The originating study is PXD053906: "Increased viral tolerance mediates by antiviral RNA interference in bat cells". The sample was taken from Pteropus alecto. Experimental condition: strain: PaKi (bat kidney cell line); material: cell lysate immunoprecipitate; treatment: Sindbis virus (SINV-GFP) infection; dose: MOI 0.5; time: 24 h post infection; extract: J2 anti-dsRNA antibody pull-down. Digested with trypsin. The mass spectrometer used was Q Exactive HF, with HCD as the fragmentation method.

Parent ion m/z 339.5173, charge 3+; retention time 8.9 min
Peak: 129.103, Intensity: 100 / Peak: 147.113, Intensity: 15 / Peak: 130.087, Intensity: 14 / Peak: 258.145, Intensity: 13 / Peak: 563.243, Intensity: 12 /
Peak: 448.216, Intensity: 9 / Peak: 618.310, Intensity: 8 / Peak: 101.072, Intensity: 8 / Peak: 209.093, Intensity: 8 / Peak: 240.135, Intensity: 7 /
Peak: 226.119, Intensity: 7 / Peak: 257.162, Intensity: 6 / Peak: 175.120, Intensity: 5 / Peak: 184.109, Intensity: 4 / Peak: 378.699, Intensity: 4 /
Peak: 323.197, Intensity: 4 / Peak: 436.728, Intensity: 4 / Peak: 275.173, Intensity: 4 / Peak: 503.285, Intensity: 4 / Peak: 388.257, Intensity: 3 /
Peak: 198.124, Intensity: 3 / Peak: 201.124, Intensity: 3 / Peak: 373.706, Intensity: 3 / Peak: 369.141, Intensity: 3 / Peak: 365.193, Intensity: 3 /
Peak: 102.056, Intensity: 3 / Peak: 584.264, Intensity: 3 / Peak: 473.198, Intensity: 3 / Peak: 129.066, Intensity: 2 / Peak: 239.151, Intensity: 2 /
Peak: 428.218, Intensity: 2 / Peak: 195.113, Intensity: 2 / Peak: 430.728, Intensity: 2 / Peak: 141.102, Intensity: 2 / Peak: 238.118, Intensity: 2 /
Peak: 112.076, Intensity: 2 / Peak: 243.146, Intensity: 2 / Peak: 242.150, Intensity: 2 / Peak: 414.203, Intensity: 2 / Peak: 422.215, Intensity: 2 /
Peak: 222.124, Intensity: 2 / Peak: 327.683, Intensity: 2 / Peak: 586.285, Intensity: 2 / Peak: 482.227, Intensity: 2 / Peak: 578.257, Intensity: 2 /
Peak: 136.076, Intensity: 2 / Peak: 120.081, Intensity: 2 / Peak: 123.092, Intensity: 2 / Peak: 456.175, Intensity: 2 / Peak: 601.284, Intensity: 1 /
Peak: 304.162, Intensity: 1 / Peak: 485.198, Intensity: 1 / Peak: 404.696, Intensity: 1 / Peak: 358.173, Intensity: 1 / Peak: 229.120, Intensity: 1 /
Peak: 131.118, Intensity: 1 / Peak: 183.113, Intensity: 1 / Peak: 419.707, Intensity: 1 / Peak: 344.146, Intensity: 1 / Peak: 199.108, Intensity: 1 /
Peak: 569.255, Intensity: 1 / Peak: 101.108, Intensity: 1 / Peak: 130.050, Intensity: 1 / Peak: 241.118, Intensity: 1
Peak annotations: 147.113: y1 | 275.173: y2 | 388.257: y3 | 503.285: y4 | 618.310: y5 | 373.706: y6 2+ | 430.728: y7 2+ | 130.087: y1-NH3 | 257.162: y2-H2O | 258.145: y2-NH3 | 601.284: y5-NH3 | 365.193: y6-NH3 2+ | 422.215: y7-NH3 2+ | 129.103: a1 | 243.146: a2 | 201.124: int DI-CO | 229.120: int DI | 242.150: int IQ | 344.146: int DDI | 358.173: int NKD | 473.198: int NKDD | 101.072: imm Q | 101.108: imm K
Interpretation: [Carbamidomethyl]-VNKDDIQK
Est. probability: 0.90
Elemental formula: C42H73N13O16 | Precursor error: +0.2 ppm | Backbone bonds with an ion: 7 of 7 | Precursor neutral mass: 1015.530 Da | Order taken from the database: none